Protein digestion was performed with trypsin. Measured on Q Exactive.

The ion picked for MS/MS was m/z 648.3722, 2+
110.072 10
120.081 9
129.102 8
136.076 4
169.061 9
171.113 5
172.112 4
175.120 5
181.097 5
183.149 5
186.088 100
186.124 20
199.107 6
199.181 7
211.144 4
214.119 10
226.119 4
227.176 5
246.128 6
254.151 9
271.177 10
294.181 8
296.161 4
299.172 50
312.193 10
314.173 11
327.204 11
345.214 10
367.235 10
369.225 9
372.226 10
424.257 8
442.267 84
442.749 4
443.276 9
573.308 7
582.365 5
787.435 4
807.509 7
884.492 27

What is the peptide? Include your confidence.
1. ANLIPTIMPPTK [near certain, 99%]

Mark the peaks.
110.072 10 ?
120.081 9 ?
129.102 8 y1-H2O
136.076 4 ?
169.061 9 b2-NH3
171.113 5 int PT-CO
172.112 4 ?
175.120 5 ?
181.097 5 int PT-H2O
183.149 5 int IP-CO
186.088 100 b2
186.124 20 ?
199.107 6 int PT
199.181 7 int LI-CO
211.144 4 int IP
214.119 10 ?
226.119 4 ?
227.176 5 int LI
246.128 6 ?
254.151 9 ?
271.177 10 a3
294.181 8 int IPT-H2O
296.161 4 int PPT
299.172 50 b3
312.193 10 int IPT
314.173 11 ?
327.204 11 y3-H2O
345.214 10 y3
367.235 10 ?
369.225 9 ?
372.226 10 ?
424.257 8 y4-H2O
442.267 84 y4
442.749 4 y8++
443.276 9 ?
573.308 7 y5
582.365 5 ?
787.435 4 y7
807.509 7 ?
884.492 27 y8

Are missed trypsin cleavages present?
No missed sites.